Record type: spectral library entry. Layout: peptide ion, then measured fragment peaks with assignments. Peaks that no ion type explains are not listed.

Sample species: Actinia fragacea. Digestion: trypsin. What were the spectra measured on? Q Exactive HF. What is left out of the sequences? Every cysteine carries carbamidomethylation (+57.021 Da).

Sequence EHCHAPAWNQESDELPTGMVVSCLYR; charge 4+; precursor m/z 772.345
797.396, 100 y6;
698.326, 80 y5;
896.464, 36 y7;
611.294, 27 y4;
104.053, 21 imm M;
136.075, 19 imm Y;
635.232, 16 b5;
110.071, 15 imm H;
175.119, 15 y1;
1030.430, 13 b18++;
680.773, 12 b11++;
338.182, 12 y2;
617.223, 11 b5-H2O;
616.254, 10 b10++;
451.264, 10 y3;
1021.417, 9 b18-H2O++;
1084.525, 9 y9;
715.287, 9 b12-H2O++;
1095.946, 9 b19++;
101.071, 9 imm Q;
1027.492, 8 y8;
785.311, 8 b7-H2O;
102.055, 8 a1;
543.225, 8 b9-H2O++;
607.245, 7 b10-H2O++;
989.398, 7 b8
Confidence: 99%

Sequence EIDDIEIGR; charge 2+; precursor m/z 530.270
215.138, 100 a2;
175.118, 83 y1;
817.401, 63 y7;
102.055, 54 a1;
474.264, 37 y4;
243.132, 35 b2;
702.370, 33 y6;
345.222, 27 y3;
225.122, 25 b2-H2O;
158.092, 20 y1-NH3;
587.346, 18 y5
Confidence: 99%

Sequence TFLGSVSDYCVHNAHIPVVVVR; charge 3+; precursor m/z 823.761
221.127, 100 a2;
668.441, 77 y6;
249.122, 76 b2;
932.974, 47 y16++;
831.941, 30 y14++;
1111.075, 29 y20++;
1054.524, 27 y19++;
120.081, 27 imm F;
1240.712, 17 y11;
1103.666, 17 y10;
1026.517, 17 y18++ M+1;
983.003, 17 y17++ M+1;
989.615, 16 y9;
918.582, 16 y8;
620.865, 15 y11++;
175.118, 12 y1;
889.958, 11 y15++ M+1;
781.524, 11 y7;
1026.019, 10 y18++;
982.505, 10 y17++;
924.469, 9 y16-NH3++;
1046.026, 8 y19-NH3++;
889.455, 8 y15++;
171.112, 8 int(LG);
362.204, 8 b3;
110.071, 7 imm H;
133.043, 7 imm C(cam);
419.227, 7 b4;
923.968, 7 y16-H2O++
Confidence: 99%

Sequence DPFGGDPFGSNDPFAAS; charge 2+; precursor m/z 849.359
1206.467, 100 b12;
217.133, 58 int(PF-CO);
618.250, 55 int(PFGSND);
833.343, 44 b8;
589.223, 44 b6;
120.081, 40 imm F;
245.128, 34 int(PF);
316.165, 29 int(PFA);
474.197, 25 b5;
1091.441, 22 b11;
360.154, 21 b3;
890.363, 20 b9;
143.081, 19 int(AA);
977.395, 19 b10;
374.130, 16 int(GSND);
213.086, 14 b2;
185.092, 14 a2;
1189.442, 14 b12-NH3;
417.175, 14 b4;
1188.451, 11 b12-H2O;
177.086, 10 y2;
230.113, 9 y3-H2O;
387.201, 9 int(PFAA);
492.245, 9 y5;
431.190, 7 int(DPFA);
159.076, 7 y2-H2O;
115.087, 7 int(AA-CO);
377.145, 7 int(FGGD);
106.050, 6 y1;
571.211, 6 b6-H2O;
230.076, 6 int(ND);
332.160, 5 a3;
1073.429, 5 b11-H2O;
389.180, 5 a4;
302.148, 4 int(PFG);
1303.510, 4 b13;
862.366, 4 a9
Confidence: 98%

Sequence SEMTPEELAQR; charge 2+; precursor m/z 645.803
842.432, 100 y7;
217.081, 48 b2;
175.118, 31 y1;
421.721, 23 y7++;
602.283, 19 y10++;
189.086, 19 a2;
943.477, 19 y8;
1074.517, 14 y9;
104.053, 13 imm M;
413.202, 11 y7-NH3++;
102.055, 10 imm E;
593.274, 10 y10-H2O++
Confidence: 99%